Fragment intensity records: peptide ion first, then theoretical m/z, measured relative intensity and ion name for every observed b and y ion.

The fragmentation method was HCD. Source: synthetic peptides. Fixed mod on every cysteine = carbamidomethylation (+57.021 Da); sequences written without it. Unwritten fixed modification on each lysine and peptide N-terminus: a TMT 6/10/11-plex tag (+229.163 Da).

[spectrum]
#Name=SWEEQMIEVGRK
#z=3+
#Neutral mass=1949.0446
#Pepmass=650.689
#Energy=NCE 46
m/z:317.2022 height:61 id:b1; m/z:344.7370 height:21 id:y4^2
m/z:376.2757 height:100 id:y1; m/z:409.2583 height:5 id:y5^2
m/z:503.2816 height:36 id:b2; m/z:589.3983 height:11 id:y3
m/z:595.3499 height:5 id:y8^2; m/z:632.3242 height:89 id:b3
m/z:659.8712 height:6 id:y9^2; m/z:688.4667 height:16 id:y4
m/z:724.3925 height:4 id:y10^2; m/z:761.3668 height:70 id:b4
m/z:817.5093 height:11 id:y5; m/z:889.4253 height:78 id:b5
m/z:930.5934 height:13 id:y6; m/z:1020.4658 height:28 id:b6
m/z:1061.6339 height:14 id:y7; m/z:1133.5498 height:4 id:b7
m/z:1189.6925 height:5 id:y8; m/z:1262.5924 height:5 id:b8
m/z:1318.7350 height:6 id:y9; m/z:1447.7776 height:6 id:y10

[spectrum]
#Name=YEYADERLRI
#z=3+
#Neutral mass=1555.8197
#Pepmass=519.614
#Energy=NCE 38
m/z:132.1019 height:11 id:y1; m/z:279.1977 height:11 id:y4^2
m/z:288.2030 height:6 id:y2; m/z:343.7190 height:100 id:y5^2
m/z:393.2336 height:11 id:b1; m/z:401.2325 height:2 id:y6^2
m/z:401.2871 height:7 id:y3; m/z:518.2827 height:4 id:y8^2
m/z:522.2761 height:36 id:b2; m/z:557.3882 height:3 id:y4
m/z:578.7772 height:4 id:b7^2; m/z:582.8040 height:3 id:y9^2
m/z:635.3193 height:3 id:b8^2; m/z:685.3395 height:19 id:b3
m/z:756.3766 height:6 id:b4; m/z:871.4035 height:46 id:b5

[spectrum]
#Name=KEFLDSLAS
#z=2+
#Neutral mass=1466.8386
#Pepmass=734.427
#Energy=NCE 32
m/z:177.0870 height:3 id:y2; m/z:488.8152 height:9 id:b4^2
m/z:546.3287 height:100 id:b5^2; m/z:587.4281 height:2 id:b1
m/z:589.8447 height:85 id:b6^2; m/z:646.3867 height:58 id:b7^2
m/z:681.9053 height:43 id:b8^2; m/z:716.4707 height:2 id:b2
m/z:863.5391 height:1 id:b3; m/z:976.6232 height:1 id:b4
m/z:1091.6501 height:3 id:b5; m/z:1178.6821 height:3 id:b6

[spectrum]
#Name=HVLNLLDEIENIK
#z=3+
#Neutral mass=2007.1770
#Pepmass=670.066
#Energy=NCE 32
m/z:290.1944 height:2 id:b3^2; m/z:347.2159 height:69 id:b4^2
m/z:367.2291 height:6 id:b1; m/z:376.2757 height:86 id:y1
m/z:403.7579 height:70 id:b5^2; m/z:423.2683 height:1 id:y5^2
m/z:460.3000 height:14 id:b6^2; m/z:466.2975 height:12 id:b2
m/z:489.3598 height:30 id:y2; m/z:517.8134 height:100 id:b7^2
m/z:579.3816 height:16 id:b3; m/z:582.3347 height:95 id:b8^2
m/z:603.4027 height:60 id:y3; m/z:638.8768 height:9 id:b9^2
m/z:693.4245 height:30 id:b4; m/z:703.3981 height:10 id:b10^2
m/z:715.4086 height:18 id:y10^2; m/z:732.4453 height:81 id:y4
m/z:760.4196 height:3 id:b11^2; m/z:806.5086 height:31 id:b5
m/z:816.9615 height:6 id:b12^2; m/z:845.5294 height:16 id:y5
m/z:919.5927 height:22 id:b6; m/z:974.5720 height:6 id:y6
m/z:1034.6196 height:16 id:b7; m/z:1089.5989 height:18 id:y7
m/z:1163.6622 height:33 id:b8; m/z:1202.6830 height:3 id:y8
m/z:1276.7462 height:4 id:b9; m/z:1405.7888 height:2 id:b10

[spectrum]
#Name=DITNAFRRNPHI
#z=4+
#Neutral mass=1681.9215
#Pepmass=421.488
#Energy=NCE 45
m/z:132.1019 height:7 id:y1; m/z:269.1608 height:7 id:y2
m/z:345.1971 height:100 id:b1; m/z:366.2136 height:5 id:y3
m/z:401.8980 height:2 id:b8^3; m/z:439.9124 height:1 id:b9^3
m/z:458.2812 height:23 id:b2; m/z:505.7858 height:1 id:y8^2
m/z:524.2928 height:2 id:b7^2; m/z:559.3289 height:5 id:b3
m/z:562.8073 height:2 id:y9^2; m/z:613.3311 height:1 id:y10^2
m/z:673.3718 height:4 id:b4; m/z:707.8913 height:1 id:b10^2
m/z:744.4089 height:2 id:b5

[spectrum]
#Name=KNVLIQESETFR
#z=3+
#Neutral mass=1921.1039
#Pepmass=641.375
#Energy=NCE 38
m/z:175.1190 height:42 id:y1; m/z:294.2177 height:10 id:b1^2
m/z:322.1874 height:9 id:y2; m/z:351.2392 height:57 id:b2^2
m/z:400.7733 height:100 id:b3^2; m/z:423.2350 height:23 id:y3
m/z:457.3154 height:98 id:b4^2; m/z:513.8574 height:46 id:b5^2
m/z:552.2776 height:4 id:y4; m/z:577.8867 height:25 id:b6^2
m/z:587.4281 height:4 id:b1; m/z:639.3097 height:32 id:y5
m/z:685.9240 height:12 id:b8^2; m/z:701.4710 height:8 id:b2
m/z:750.4453 height:5 id:b9^2; m/z:768.3522 height:18 id:y6
m/z:800.5394 height:8 id:b3; m/z:800.9692 height:3 id:b10^2
m/z:874.5034 height:5 id:b11^2; m/z:896.4108 height:35 id:y7
m/z:913.6235 height:9 id:b4; m/z:1009.4949 height:26 id:y8
m/z:1026.7075 height:5 id:b5; m/z:1122.5790 height:16 id:y9
m/z:1221.6473 height:3 id:y10; m/z:1335.6903 height:4 id:y11

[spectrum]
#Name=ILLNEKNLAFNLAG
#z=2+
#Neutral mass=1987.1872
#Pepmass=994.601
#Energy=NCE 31
m/z:343.2543 height:32 id:b1; m/z:374.2034 height:2 id:y4
m/z:456.3383 height:23 id:b2; m/z:569.4224 height:15 id:b3
m/z:642.4080 height:15 id:b7^2; m/z:683.4653 height:7 id:b4
m/z:698.9500 height:36 id:b8^2; m/z:734.4686 height:53 id:b9^2
m/z:808.0028 height:43 id:b10^2; m/z:812.5079 height:8 id:b5
m/z:865.0243 height:100 id:b11^2; m/z:921.5663 height:64 id:b12^2
m/z:957.0848 height:39 id:b13^2; m/z:1169.7659 height:3 id:b6
m/z:1176.6938 height:6 id:y9; m/z:1283.8087 height:5 id:b7
m/z:1396.8928 height:3 id:b8; m/z:1419.7793 height:3 id:y11
m/z:1467.9299 height:3 id:b9

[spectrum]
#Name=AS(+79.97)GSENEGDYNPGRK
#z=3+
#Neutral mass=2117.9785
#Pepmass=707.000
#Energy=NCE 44
m/z:301.2073 height:45 id:b1; m/z:343.7292 height:31 id:y4^2
m/z:376.2757 height:92 id:y1; m/z:400.7506 height:9 id:y5^2
m/z:468.2057 height:4 id:b2; m/z:482.2823 height:100 id:y6^2
m/z:568.3065 height:18 id:y8^2; m/z:632.8278 height:5 id:y9^2
m/z:686.4510 height:18 id:y4; m/z:689.8492 height:9 id:y10^2
m/z:800.4940 height:6 id:y5; m/z:826.3973 height:6 id:y13^2
m/z:963.5573 height:12 id:y6; m/z:1135.6057 height:9 id:y8